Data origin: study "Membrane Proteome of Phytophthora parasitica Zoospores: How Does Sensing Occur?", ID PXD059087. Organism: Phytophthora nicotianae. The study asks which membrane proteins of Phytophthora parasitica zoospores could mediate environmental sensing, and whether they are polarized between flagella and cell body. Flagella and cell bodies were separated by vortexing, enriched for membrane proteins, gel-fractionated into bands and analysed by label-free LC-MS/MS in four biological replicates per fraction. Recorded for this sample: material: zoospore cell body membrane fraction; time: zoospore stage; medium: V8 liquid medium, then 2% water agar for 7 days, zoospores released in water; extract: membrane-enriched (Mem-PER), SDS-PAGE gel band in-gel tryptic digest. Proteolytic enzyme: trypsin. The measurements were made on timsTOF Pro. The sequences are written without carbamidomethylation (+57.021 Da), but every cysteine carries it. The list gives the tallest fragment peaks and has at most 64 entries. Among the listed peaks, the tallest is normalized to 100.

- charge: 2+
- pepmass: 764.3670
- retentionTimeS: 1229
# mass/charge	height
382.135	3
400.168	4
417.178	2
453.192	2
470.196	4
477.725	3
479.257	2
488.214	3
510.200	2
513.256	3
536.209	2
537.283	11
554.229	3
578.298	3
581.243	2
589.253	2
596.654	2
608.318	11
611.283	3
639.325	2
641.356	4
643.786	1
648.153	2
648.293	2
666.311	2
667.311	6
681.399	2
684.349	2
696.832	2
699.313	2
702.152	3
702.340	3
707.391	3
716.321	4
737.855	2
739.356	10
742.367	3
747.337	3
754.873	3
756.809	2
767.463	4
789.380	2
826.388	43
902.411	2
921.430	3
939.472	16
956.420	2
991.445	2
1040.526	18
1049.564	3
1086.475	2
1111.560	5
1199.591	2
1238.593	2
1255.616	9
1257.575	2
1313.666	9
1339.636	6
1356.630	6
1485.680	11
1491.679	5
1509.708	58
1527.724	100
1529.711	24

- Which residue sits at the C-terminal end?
  Arginine (R).

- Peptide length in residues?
  It contains 16 residues.

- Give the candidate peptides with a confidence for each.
  NGTGSATLSMAYAGAR
Confidence in the match: 0.99

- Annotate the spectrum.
  y5 = 537.283, y6 = 608.318, y7 = 739.356, y8 = 826.388, y9 = 939.472, y10 = 1040.526, y11 = 1111.560, y13 = 1255.616, b5 = 417.178, b6 = 488.214, b7 = 589.253, b8 = 702.340, b9 = 789.380, b11 = 991.445, y13-NH3 = 1238.593, y14-NH3 = 1339.636, b6-H2O = 470.196, b10-H2O = 902.411, p = 1527.724

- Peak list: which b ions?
  b5, b6, b7, b8, b9 and b11.

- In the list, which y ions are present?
  y5, y6, y7, y8, y9, y10, y11 and y13.

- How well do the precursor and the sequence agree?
  Expected m/z 764.3646; deviation +3.1 ppm.

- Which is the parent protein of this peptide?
  Malate dehydrogenase (AM587_10008655, W2GZQ5), residues 240 to 255 (not unique: other genes encoding it, 1).